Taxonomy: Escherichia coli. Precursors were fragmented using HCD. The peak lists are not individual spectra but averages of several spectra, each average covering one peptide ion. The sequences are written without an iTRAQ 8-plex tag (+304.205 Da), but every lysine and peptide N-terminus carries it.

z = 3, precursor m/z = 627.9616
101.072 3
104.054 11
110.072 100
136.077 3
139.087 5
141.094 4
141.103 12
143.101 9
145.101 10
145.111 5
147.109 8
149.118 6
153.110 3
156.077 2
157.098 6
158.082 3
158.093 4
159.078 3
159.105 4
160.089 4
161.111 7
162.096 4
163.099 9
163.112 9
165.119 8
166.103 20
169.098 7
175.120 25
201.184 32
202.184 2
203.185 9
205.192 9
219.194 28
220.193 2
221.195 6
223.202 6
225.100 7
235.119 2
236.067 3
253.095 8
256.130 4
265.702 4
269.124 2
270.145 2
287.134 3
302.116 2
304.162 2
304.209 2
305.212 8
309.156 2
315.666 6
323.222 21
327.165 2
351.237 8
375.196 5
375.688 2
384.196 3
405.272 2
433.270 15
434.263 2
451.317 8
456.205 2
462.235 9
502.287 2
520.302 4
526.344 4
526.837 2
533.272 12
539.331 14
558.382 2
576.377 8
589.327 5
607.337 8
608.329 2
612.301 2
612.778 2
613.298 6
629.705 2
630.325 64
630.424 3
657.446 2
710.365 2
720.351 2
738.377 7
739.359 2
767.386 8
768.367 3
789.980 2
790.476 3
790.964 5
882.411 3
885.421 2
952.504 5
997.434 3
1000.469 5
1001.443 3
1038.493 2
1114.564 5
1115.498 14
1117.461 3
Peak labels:
| m/z | ion |
|---|---|
| 175.120 | y1+ +R |
| 304.162 | y2+ +E |
| 375.196 | y3+ +A |
| 462.235 | y4+ +S |
| 533.272 | y5+ +A |
| 630.325 | y6+ +P |
| 315.666 | y6++ |
| 767.386 | y7+ +H |
| 384.196 | y7++ |
| 882.411 | y8+ +D |
| 997.434 | y9+ +D |
| 433.270 | b1+ +Q |
| 520.302 | b2+ +S |
| 607.337 | b3+ +S |
| 738.377 | b4+ +M |
| 1000.469 | b6+ +FD |
| 1115.498 | b7+ +D |
| 158.093 | y1-NH3+ |
| 287.134 | y2-NH3+ |
| 612.301 | y6-H2O+ |
| 613.298 | y6-NH3+ |
| 375.688 | y7-NH3++ |
| 502.287 | b2-H2O+ |
| 589.327 | b3-H2O+ |
| 720.351 | b4-H2O+ |
| 405.272 | a1+ |
| 141.103 | PA-CO internal |
| 159.078 | AS internal |
| 169.098 | PA internal |
| 225.100 | DH-CO internal |
| 235.119 | HP internal |
| 253.095 | DH internal |
| 256.130 | PAS internal |
| 327.165 | PASA internal |
| 456.205 | PASAE internal |
| 101.072 | Imm-Q |
| 104.054 | Imm-M |
| 110.072 | Imm-H |
| 305.212 | intact tag |
Best match: QSSMFDDHPASAER
Est. probability: 0.99
Modifications: only the fixed ones; Formula: C71[13C]7H120N23[15N]O28S; Calculated monoisotopic mass: 1880.8630 Da; Matched intensity: 52%; Protein match: Metalloprotease LoiP (loiP, P25894); Protein positions: 225-238; Organism: Escherichia coli; Residues the ladder does not order: none